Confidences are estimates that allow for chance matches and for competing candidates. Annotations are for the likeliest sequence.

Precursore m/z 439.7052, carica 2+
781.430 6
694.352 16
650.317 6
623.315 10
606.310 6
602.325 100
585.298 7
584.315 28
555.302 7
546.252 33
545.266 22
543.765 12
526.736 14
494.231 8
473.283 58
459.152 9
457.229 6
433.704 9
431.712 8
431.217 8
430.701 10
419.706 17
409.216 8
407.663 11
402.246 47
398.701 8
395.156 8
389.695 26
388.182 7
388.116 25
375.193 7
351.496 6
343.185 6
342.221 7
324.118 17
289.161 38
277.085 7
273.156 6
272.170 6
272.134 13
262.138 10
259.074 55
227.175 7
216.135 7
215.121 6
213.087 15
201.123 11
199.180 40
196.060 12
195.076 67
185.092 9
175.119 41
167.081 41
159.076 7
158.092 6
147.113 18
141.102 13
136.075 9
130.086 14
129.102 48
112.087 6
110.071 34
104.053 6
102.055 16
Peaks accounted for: {"a1": 102.055, "M immonium": 104.053, "R-NH3 immonium": 112.087, "y1-NH3": 158.092, "y1": 175.119, "b2-CH4SO": 213.087, "b2-H2O": 259.074, "y2-NH3": 272.134, "b2": 277.085, "y2": 289.161, "b3-H2O": 388.116, "y3": 402.246, "precursor-H2O(2+)": 430.701, "b4-H2O": 459.152, "y4": 473.283, "y5-H2O": 584.315, "y5-NH3": 585.298, "y5": 602.325}
Possible sequences: {"EM(+15.99)EALNR": "high"}
PTMs: oxidation on M2
Monoisotopic mass: 877.3964 Da
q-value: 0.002
From protein: Monocarboxylate transporter 2 (Slc16a7, O70451)
Protein positions: 452-458
Organism: Mus musculus
Precursor neutral mass: 877.396 Da
Order not fixed by the main ion series: E1-M2

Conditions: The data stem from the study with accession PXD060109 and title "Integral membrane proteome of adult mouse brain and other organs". The specimen is from Mus musculus. Sample details: genotype: wild type; material: kidney; extract: integral membrane fraction (carbonate-extracted); time: adult. Enzyme: trypsin.